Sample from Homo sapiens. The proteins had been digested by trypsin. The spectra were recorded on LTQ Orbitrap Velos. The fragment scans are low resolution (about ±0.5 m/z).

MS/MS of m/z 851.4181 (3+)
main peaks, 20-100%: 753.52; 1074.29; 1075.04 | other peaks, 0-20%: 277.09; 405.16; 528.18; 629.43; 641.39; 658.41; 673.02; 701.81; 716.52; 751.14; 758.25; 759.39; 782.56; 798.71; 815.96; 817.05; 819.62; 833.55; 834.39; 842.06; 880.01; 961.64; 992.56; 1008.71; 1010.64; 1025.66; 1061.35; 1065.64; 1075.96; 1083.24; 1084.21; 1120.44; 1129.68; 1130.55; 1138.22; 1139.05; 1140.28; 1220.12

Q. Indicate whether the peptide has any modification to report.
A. Yes. What should be reported: a heavy SILAC label on R15 and a SILAC label on K21.

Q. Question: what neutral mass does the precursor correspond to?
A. Mass (neutral) 2551.232 Da, computed as (m/z − 1.00728) × 3.

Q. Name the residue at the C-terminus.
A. K = lysine.

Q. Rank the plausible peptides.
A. {"LYQPEYQEVSTEEQR[Label:13C(6)]EEISGK[Label:2H(4)]": "99%"}

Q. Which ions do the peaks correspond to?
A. {"405.16": "b3", "701.81": "y12^2", "753.52": "y19-H2O^3 or b18^3", "759.39": "y19^3", "798.71": "b13^2", "815.96": "y14^2", "880.01": "y15^2", "961.64": "y16^2", "1074.29": "y18^2", "1120.44": "b18-H2O^2", "1138.22": "y19^2"}